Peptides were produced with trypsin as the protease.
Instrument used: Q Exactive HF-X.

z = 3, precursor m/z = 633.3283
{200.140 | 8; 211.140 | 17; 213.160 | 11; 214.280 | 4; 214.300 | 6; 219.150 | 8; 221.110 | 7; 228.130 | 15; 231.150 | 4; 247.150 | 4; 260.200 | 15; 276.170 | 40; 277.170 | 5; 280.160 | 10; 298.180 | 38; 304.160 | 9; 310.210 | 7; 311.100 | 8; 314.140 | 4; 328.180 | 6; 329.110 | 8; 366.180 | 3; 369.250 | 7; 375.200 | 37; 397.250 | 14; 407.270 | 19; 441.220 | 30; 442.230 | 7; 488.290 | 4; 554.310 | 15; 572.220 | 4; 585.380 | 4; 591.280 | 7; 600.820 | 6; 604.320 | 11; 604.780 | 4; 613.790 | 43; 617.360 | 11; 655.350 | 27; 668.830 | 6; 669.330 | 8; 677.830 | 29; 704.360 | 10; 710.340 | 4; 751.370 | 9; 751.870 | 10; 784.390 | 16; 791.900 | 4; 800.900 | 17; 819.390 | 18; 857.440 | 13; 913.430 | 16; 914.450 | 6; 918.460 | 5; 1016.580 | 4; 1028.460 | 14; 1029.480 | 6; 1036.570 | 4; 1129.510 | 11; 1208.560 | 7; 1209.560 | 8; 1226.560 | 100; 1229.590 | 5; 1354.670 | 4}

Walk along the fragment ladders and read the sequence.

Charge 3+ and m/z 633.3283 put the neutral mass of the precursor at 1896.963 Da.

For the y series, read from the C-terminus and start from water plus a proton (19.018):
y2 304.160: +285.142 = a gap that fits E + R, or V + W (order open)
y3 441.220: +137.060 = H
y4 554.310: +113.090 = L/I
y5 655.350: +101.040 = T
y6 784.390: +129.040 = E
y7 913.430: +129.040 = E
y8 1028.460: +115.030 = D
y9 1129.510: +101.050 = T
y10 1226.560: +97.050 = P
y11 1354.670: +128.110 = K
Mass difference, last y ion to MH+: 543.30 = residues left unassigned

The b series is read from the N-terminus and starts from a proton (1.007):
b 298.180: +297.173 = residues left unassigned
b 397.250: +99.070 = V

Given the precursor mass, the b ion at 397.250 and the y ion at 1354.670 break bonds that are 147.06 apart: F

Combined: [297.173]VFKPTDEETLH[285.142]. These steps give only the mass of each gap. L stands for leucine or isoleucine, which have the same mass.

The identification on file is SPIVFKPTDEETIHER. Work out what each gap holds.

297.173 Da is SPI, whose residues add up to 297.169.
285.142 Da is ER, whose residues add up to 285.144.
Total: 1896.958 Da calculated, 1896.963 Da from the precursor.

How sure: very strong, 99%
Fragment assignments: [(1226.56, "y_10"), (613.79, "y_10^2+"), (276.17, "internal FK"), (298.18, "b_3"), (441.22, "y_3"), (677.83, "y_11^2+"), (655.35, "y_5"), (800.90, "y_13^2+"), (913.43, "y_7"), (784.39, "y_6"), (554.31, "y_4"), (1028.46, "y_8"), (397.25, "b_4"), (857.44, "y_14^2+"), (1129.51, "y_9"), (213.16, "internal IV"), (751.87, "y_12^2+ M+1"), (280.16, "b_3-18"), (751.37, "y_12^2+"), (304.16, "y_2"), (669.33, "y_11-17^2+"), (1209.56, "y_10-18 M+1"), (442.23, "internal KPTD"), (1208.56, "y_10-18"), (221.11, "y_3^2+"), (369.25, "a_4"), (310.21, "internal PIV"), (668.83, "y_11-18^2+"), (328.18, "y_5^2+"), (572.22, "internal PTDEE"), (1354.67, "y_11"), (604.78, "y_10-18^2+"), (791.90, "y_13-18^2+")]